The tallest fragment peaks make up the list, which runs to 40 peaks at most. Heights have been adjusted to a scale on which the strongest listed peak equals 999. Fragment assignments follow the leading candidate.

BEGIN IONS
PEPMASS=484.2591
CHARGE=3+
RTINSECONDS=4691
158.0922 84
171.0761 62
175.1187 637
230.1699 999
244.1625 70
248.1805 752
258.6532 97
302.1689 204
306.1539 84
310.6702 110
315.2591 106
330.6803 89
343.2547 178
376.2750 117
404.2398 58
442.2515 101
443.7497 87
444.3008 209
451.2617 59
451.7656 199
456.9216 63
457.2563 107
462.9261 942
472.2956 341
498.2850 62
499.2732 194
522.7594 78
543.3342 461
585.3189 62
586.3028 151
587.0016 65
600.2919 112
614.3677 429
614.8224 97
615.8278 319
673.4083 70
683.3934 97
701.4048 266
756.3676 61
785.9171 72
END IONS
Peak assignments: y1+ 175.1187, y5++ 258.6532, y6++ 302.1689, b1+ 343.2547, b2+ 472.2956, b3+ 543.3342, b4+ 614.3677, b5+ 701.4048, y1-NH3+ 158.0922, y4-NH3+ 442.2515, y5-NH3+ 499.2732, y6-H2O+ 585.3189, y6-NH3+ 586.3028, b5-H2O+ 683.3934, a1+ 315.2591, a2+ 444.3008, a5+ 673.4083, prec-CH4SO+++ 462.9261, tag ion 230.1699
Proposed peptide: (+229.16)-IEAASM(+15.99)SGAGRR
Probability correct: 99%
Modifications: a TMT 6/10/11-plex tag on the N-terminus and oxidation on M6
Formula: C55[13C]4H104N19[15N]O20S
Theoretical neutral mass: 1449.7561 Da
Precursor error: -0.4 ppm
Intensity explained: 67%
Cleavages seen: 8 of 11
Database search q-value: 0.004
Protein: Prolow-density lipoprotein receptor-related protein 1 (LRP1, Q07954)
Location: 1413-1424
Organism: Homo sapiens
Stretches of unproven order: G8-R11

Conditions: Biological source: Homo sapiens. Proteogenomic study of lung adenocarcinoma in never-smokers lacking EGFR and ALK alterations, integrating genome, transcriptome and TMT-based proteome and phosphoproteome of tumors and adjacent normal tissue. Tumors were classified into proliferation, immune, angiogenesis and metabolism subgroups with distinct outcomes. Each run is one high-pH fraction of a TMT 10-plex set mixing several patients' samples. The sample: material: lung tissue; clinical group: never-smoker lung adenocarcinoma without EGFR or ALK alteration; extract: tryptic peptides, high-pH reversed-phase fraction, global proteome; fraction: 18. The digest was prepared with trypsin. Data were collected with HCD fragmentation on Q Exactive.